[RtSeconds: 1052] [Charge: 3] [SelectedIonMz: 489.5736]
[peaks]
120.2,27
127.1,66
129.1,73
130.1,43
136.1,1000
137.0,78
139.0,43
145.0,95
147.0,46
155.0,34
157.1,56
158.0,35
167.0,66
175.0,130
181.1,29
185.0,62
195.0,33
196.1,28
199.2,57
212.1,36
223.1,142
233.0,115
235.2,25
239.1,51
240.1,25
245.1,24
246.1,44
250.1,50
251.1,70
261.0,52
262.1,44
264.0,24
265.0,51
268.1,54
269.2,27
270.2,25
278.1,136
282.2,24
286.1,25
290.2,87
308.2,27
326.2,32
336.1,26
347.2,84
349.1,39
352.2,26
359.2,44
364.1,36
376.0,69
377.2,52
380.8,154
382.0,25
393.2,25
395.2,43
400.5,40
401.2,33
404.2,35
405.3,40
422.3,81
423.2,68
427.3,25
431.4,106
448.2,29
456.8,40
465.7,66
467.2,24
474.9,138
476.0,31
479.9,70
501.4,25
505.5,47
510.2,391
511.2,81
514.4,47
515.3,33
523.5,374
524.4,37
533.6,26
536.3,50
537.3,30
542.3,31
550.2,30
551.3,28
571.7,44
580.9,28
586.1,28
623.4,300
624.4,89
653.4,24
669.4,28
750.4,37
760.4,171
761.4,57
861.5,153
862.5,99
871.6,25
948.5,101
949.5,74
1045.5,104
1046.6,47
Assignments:
136.1: imm(Y)
510.2: y4
523.5: y9²⁺
623.4: y5
760.4: y6
380.8: y6²⁺
861.5: y7
474.9: y8²⁺
175.0: y1
431.4: y7²⁺
1045.5: y9
948.5: y8
862.5: y7 13C
145.0: b2
624.4: y5 13C
290.2: b3-H2O
347.2: y3
511.2: y4 13C
422.3: b4 or y7-H2O²⁺
949.5: y8 13C
761.4: y6 13C
1046.6: y9 13C
246.1: y2
404.2: b4-H2O
308.2: b3
Plausible peptides:
#1 GSYNPSTHIYTAR | 99%
Molecular formula: C64H95N19O21 | Monoisotopic mass: 1465.6950 Da | Matched intensity: 55% | Bond coverage: 11 of 12 | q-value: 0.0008 | Neutral mass: 1465.699 Da | Order not shown by the fragments: G1-S2

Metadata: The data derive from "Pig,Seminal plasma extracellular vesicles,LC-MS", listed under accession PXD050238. Sample organism: Sus scrofa domesticus. Sample details: strain: Yorkshire; material: seminal plasma extracellular vesicles; extract: ultracentrifugation-isolated vesicles, urea lysis, FASP trypsin digest. Peptides were generated by digestion with trypsin. Spectra were acquired by HCD fragmentation; the instrument was Orbitrap Fusion. Fragment masses are of low resolution, good to about 0.5 m/z.